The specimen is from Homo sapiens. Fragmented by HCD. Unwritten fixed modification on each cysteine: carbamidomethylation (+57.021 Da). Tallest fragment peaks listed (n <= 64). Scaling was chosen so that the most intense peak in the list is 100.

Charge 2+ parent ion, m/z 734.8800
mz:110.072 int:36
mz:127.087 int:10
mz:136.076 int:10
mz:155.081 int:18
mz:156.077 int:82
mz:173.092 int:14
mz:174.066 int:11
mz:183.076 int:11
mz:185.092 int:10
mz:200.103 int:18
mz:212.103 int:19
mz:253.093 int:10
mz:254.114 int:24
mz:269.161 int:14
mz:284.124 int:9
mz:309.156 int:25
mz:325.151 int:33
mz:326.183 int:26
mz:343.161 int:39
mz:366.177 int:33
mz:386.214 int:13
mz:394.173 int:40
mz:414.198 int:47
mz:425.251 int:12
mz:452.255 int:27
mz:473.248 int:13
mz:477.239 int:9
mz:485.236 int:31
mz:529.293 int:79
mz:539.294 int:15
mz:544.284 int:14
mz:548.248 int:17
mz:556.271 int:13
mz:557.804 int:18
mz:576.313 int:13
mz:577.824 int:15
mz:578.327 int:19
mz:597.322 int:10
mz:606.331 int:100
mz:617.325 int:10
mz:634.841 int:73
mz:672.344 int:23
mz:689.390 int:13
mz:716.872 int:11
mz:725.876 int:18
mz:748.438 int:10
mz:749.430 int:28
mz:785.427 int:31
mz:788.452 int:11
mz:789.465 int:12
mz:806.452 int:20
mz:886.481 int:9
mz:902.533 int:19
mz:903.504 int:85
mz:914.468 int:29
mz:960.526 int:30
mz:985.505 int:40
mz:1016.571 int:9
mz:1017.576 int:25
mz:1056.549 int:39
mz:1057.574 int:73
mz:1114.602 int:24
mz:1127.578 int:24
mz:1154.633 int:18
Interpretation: EAGPGPGPGPLNVGLH, 99%
Formula: C65H101N19O20
Explained intensity: 57%
Protein: Testis-specific Y-encoded-like protein 6 (TSPYL6, Q8N831)
Residues: 186-201
Organism: Homo sapiens
Precursor neutral mass: 1467.745 Da
Stretches of unproven order: E1-A2, P10-L11
Matched peaks:
mz,ion
110.072,imm. H
127.087,int(GP-CO)
155.081,int(GP)
156.077,y1
173.092,a2
183.076,b2-H2O
212.103,int(GPG)
269.161,y2
309.156,int(GPGP)
326.183,y3
394.173,b5-H2O
425.251,y4
452.255,y9 2+
529.293,y11 2+
539.294,y5
548.248,b7-H2O
557.804,y12 2+
578.327,int(PGPLNV)
606.331,y13 2+
634.841,y14 2+
725.876,p-H2O 2+
749.430,y7
806.452,y8
886.481,y9-NH3
903.504,y9
960.526,y10
1057.574,y11
1114.602,y12